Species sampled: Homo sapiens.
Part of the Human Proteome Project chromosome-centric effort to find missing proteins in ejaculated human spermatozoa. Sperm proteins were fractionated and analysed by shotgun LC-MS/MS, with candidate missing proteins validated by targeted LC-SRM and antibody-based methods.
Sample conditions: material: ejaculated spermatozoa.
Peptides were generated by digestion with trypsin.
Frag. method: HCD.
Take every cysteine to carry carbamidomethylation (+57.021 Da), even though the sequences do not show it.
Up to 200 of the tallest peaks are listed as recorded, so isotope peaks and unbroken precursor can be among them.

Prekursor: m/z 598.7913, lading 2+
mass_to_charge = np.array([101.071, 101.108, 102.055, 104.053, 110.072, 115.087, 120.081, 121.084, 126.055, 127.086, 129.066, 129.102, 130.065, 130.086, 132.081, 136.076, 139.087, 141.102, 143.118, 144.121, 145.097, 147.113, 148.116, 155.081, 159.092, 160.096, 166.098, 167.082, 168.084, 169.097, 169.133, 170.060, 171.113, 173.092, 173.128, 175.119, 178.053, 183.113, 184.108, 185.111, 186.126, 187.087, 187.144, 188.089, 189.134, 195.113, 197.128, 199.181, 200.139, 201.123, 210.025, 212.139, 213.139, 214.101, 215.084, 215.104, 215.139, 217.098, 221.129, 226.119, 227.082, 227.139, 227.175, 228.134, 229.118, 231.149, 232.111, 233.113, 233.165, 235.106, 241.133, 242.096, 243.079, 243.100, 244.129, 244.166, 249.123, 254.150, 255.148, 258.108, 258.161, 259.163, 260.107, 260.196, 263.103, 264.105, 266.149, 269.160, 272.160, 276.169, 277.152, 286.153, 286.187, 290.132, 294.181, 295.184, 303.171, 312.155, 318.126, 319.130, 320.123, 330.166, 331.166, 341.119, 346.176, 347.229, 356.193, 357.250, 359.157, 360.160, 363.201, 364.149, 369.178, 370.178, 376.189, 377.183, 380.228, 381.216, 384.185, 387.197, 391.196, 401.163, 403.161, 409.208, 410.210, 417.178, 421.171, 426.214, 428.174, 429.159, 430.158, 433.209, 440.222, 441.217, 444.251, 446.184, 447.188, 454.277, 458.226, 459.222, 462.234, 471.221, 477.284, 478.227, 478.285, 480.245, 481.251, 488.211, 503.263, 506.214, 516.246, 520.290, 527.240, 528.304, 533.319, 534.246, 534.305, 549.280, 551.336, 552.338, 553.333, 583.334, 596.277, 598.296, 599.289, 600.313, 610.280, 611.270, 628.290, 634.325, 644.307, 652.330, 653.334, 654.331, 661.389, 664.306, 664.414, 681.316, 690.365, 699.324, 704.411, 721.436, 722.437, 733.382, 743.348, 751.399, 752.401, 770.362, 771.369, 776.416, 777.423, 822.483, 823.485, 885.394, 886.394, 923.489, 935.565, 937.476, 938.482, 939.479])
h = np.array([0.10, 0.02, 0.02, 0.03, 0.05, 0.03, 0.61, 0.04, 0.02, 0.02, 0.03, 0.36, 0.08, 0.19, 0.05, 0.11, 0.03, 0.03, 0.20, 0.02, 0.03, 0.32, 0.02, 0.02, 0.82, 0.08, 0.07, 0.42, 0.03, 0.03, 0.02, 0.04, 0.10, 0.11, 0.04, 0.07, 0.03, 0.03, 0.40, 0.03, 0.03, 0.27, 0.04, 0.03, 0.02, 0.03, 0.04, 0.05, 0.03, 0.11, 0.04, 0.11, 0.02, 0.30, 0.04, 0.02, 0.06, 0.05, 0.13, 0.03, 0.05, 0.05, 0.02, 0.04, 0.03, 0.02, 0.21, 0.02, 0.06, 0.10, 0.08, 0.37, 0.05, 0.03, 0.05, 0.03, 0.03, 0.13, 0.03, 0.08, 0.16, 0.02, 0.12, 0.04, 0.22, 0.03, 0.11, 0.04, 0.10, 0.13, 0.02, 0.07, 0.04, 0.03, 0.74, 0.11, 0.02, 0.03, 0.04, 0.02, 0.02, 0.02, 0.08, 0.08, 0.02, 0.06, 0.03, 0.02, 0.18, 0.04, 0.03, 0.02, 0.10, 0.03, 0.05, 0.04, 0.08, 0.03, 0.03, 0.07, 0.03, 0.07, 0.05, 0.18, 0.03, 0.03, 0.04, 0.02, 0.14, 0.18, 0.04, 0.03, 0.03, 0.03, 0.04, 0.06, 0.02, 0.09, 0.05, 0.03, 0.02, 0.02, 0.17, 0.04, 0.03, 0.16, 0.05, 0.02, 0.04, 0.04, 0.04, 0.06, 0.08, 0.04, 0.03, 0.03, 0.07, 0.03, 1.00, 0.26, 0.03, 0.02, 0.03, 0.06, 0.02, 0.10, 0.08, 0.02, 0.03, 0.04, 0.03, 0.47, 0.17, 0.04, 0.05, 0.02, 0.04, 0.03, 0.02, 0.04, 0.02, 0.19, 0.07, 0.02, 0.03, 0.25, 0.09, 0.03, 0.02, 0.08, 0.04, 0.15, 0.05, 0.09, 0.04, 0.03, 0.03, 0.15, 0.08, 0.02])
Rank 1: QMWVTAADFK (0.99)
Mods: none; Elemental formula: C55H81N13O15S; Matched intensity: 44%; Protein: Actin-related protein T2 (ACTRT2, Q8TDY3); Residues: 356-365
Labelled peaks: 101.07 a1, 101.11 K immonium, 104.05 M immonium, 120.08 F immonium, 121.08 F immonium 13C, 129.10 y1-H2O, 130.09 y1-NH3, 147.11 y1, 148.12 y1 13C, 159.09 W immonium, 160.10 W immonium 13C, 226.12 TAA-H2O internal, 232.11 a2, 233.11 a2 13C, 242.10 b2-H2O, 243.08 b2-NH3, 243.10 b2-H2O 13C, 244.13 TAA internal, 254.15 VTA-H2O internal, 258.11 AAD internal, 260.11 b2, 272.16 VTA internal, 276.17 y2-H2O, 277.15 y2-NH3, 294.18 y2, 295.18 y2 13C, 359.16 TAAD internal, 360.16 TAAD internal 13C, 391.20 y3-H2O, 409.21 y3, 410.21 y3 13C, 428.17 b3-H2O, 429.16 b3-NH3, 430.16 b3-NH3 13C, 446.18 b3, 447.19 b3 13C, 462.23 y4-H2O, 480.25 y4, 481.25 y4 13C, 527.24 b4-H2O, 628.29 b5-H2O, 634.33 y6-H2O, 652.33 y6, 653.33 y6 13C, 654.33 y6 13C2, 699.32 b6-H2O, 733.38 y7-H2O, 751.40 y7, 752.40 y7 13C, 770.36 b7-H2O, 771.37 b7-H2O 13C, 885.39 b8-H2O, 886.39 b8-H2O 13C, 937.48 y8, 938.48 y8 13C, 939.48 y8 13C2